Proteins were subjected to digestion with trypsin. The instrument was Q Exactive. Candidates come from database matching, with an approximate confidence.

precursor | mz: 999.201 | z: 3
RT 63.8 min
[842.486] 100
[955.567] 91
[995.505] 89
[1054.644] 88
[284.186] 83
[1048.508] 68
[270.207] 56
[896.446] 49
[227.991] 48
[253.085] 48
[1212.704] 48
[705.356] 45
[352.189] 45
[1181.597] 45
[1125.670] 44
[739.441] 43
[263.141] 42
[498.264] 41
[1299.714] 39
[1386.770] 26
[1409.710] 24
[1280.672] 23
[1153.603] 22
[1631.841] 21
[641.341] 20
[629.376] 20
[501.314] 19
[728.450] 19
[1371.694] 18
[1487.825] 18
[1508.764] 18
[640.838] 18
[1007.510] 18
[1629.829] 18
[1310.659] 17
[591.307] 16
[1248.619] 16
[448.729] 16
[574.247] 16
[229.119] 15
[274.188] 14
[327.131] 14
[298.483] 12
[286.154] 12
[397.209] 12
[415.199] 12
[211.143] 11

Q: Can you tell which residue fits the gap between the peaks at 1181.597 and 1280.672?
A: A residue mass of 99.068, that of valine (V), matches the observed gap of 99.075.

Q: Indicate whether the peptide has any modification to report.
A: Nope.

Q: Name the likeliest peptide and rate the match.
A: LREEAPAEVWVEVTSSSAVLNVQGGLVR
Estimated confidence: 99%

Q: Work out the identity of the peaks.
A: 229.119 (int(EV)); 274.188 (y2+); 286.154 (int(RE)); 397.209 (int(PAEV)); 415.199 (int(EVW)); 448.729 (b8++); 498.264 (b9++); 501.314 (y5+); 591.307 (b10++); 629.376 (y6+); 640.838 (b11++); 641.341 (b11++ isotope); 705.356 (b12++); 728.450 (y7+); 842.486 (y8+); 896.446 (b8+); 955.567 (y9+); 995.505 (b9+); 1054.644 (y10+); 1125.670 (y11+); 1153.603 (a10+); 1181.597 (b10+); 1212.704 (y12+); 1280.672 (b11+); 1386.770 (y14+); 1409.710 (b12+); 1487.825 (y15+); 1508.764 (b13+)

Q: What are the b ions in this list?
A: b8, b9, b10, b11, b12 and b13.